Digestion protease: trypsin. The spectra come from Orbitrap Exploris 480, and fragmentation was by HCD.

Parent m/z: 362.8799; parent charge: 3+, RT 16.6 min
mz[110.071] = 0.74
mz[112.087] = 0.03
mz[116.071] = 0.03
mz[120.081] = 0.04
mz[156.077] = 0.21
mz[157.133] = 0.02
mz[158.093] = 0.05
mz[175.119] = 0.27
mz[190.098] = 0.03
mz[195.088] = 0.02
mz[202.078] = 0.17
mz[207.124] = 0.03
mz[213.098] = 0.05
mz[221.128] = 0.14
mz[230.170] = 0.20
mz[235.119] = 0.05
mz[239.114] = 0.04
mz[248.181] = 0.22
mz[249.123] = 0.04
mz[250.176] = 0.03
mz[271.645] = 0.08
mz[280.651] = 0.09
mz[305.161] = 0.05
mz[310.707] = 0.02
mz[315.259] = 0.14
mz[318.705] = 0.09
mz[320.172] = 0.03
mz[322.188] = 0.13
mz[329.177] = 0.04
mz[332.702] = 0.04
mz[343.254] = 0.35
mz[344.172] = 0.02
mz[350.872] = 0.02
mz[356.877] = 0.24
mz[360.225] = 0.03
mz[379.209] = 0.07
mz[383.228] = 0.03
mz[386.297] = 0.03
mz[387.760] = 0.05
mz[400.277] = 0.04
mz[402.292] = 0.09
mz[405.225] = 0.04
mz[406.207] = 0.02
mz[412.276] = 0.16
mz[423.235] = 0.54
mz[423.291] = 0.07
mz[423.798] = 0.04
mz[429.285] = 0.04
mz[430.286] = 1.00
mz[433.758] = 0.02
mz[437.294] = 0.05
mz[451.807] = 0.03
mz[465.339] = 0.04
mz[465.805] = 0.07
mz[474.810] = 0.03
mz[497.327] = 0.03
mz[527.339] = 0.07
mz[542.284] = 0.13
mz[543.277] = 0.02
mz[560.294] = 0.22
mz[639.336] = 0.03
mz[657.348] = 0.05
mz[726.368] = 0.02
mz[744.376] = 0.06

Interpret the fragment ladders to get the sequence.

Precursor record: m/z 362.8799 | charge 3+ | neutral mass 1085.618 Da.

Reading from the C-terminal end, the y series starts at water plus a proton (19.018):
y1 175.119: +156.101 = R
y2 322.188: +147.069 = F
y3 423.235: +101.047 = T
y4 560.294: +137.059 = H
y5 657.348: +97.054 = P
y6 744.376: +87.028 = S
Gap from the last y ion to MH+: 342.25 = L/I with the terminal +229.16

Take a proton (1.007) as the start and read the b series from the N-terminus:
b1 343.254: +342.247 = L/I with the terminal +229.16
b2 430.286: +87.032 = S
b3 527.339: +97.053 = P

Result: [TMT6plex]-ISPHTFR, 1085.618 Da (calculated). These steps cannot tell L from I.

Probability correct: 99%
Fragment assignments: b2 430.286 | Imm-H 110.071 | y3 423.235 | b1 343.254 | y1 175.119 | prec-H2O^3+ 356.877 | y4 560.294 | cleaved tag 230.170 | b2-H2O 412.276 | int TF-CO 221.128 | a1 315.259 | y2 322.188 | y4-H2O 542.284 | a2 402.292 | y4^2+ 280.651 | y4-H2O^2+ 271.645 | b3 527.339 | y6 744.376 | y2-NH3 305.161 | y5 657.348 | int PH 235.119 | y1-NH3 158.093 | b4^2+ 332.702 | int HT 239.114 | Imm-F 120.081 | int TF 249.123 | y5^2+ 329.177 | y3-H2O 405.225 | y5-H2O^2+ 320.172 | Imm-R-NH3 112.087 | y5-H2O 639.336 | b5^2+ 383.228 | int PH-CO 207.124 | y6-H2O 726.368 | y3-NH3 406.207